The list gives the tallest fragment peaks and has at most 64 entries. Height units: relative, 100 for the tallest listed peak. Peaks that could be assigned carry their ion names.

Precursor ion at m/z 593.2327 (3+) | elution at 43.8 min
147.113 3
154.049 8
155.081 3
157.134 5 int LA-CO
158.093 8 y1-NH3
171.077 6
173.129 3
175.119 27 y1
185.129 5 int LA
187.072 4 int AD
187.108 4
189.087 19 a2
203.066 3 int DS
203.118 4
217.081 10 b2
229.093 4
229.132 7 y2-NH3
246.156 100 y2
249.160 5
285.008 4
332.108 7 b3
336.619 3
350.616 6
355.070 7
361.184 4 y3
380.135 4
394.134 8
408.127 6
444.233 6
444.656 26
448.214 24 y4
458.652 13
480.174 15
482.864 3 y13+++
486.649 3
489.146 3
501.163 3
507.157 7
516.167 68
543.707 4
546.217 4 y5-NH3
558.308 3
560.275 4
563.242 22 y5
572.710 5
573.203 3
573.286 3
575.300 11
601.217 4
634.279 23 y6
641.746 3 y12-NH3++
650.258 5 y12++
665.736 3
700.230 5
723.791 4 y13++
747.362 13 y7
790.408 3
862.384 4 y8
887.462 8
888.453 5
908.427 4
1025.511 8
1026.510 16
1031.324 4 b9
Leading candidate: SEDFGVNEDLADSDAR with a calcium ion in place of two protons (+37.947 Da); the site is not settled
Conf.: 0.90
From protein: Annexin A1 (ANXA1, P04083)
Position in protein: 189-204
Protein's organism: Homo sapiens

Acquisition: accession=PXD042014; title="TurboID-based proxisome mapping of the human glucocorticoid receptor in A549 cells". The specimen is from Homo sapiens. Digested with trypsin. Data were collected with HCD fragmentation on Q Exactive HF.